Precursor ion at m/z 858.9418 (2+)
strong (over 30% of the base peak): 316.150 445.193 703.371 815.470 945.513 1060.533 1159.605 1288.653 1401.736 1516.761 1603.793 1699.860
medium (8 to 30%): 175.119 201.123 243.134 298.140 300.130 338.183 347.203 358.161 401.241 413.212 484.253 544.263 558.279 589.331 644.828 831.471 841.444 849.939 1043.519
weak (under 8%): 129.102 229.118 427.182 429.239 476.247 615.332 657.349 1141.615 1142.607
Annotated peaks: 175.119 [y1], 201.123 [b2], 298.140 [b3-H2O], 316.150 [b3], 347.203 [y3], 401.241 [a4], 429.239 [b4], 544.263 [b5], 644.828 [y12^2+], 849.939 [prec-H2O^2+], 1288.653 [y12], 1401.736 [y13], 1516.761 [y14]
Sequence: SLDLDGNSILNDLATR (0.90)
Formula: C71H121N21O28 | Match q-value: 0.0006 | Source protein: VWFA domain-containing protein (NEMVEDRAFT_v1g238894, A7RKA1) | Position in protein: 61-76 | Measured neutral mass: 1715.869 Da | Stretches of unproven order: S1-L2, G6-L13, A14-T15

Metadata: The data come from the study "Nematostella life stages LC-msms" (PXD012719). The sample was obtained from Nematostella vectensis. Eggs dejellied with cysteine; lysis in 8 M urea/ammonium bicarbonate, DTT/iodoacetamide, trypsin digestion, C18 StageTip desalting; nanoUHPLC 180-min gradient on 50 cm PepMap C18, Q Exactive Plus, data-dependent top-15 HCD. The proteins underwent trypsin digestion. Peaks come from MaxQuant's processed lists, in which most multiply charged fragments are given as 1+.